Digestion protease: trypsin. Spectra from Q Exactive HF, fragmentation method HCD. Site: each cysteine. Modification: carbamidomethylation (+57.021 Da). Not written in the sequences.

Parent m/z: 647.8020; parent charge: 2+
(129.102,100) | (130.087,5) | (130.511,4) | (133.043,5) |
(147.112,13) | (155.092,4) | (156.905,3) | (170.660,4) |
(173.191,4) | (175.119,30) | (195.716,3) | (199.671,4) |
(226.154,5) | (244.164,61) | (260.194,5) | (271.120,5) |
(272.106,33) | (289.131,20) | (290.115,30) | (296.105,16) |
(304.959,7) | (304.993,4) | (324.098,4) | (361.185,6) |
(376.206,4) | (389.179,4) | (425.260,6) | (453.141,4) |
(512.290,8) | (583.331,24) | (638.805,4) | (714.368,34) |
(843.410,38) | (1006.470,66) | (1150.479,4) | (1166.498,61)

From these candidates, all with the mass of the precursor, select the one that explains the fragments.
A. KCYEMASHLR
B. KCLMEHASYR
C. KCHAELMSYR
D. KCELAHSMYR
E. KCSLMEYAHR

Result: A, KCYEMASHLR. Compare the matched b and y ions: 9 for A, 4 for B, 4 for C, 4 for D and 4 for E.

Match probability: 99%
Annotation: {"y8": 1006.470, "y9": 1166.498, "y7": 843.410, "y6": 714.368, "b2-NH3": 272.106, "y1": 175.119, "int. MAS": 290.115, "y5": 583.331, "b2": 289.131, "int. CY-CO": 296.105, "y4": 512.290, "y3": 425.260, "immonium C(cam)": 133.043, "b2-H2O": 271.120, "int. CY": 324.098, "precursor-H2O^2": 638.805, "int. CYE": 453.141}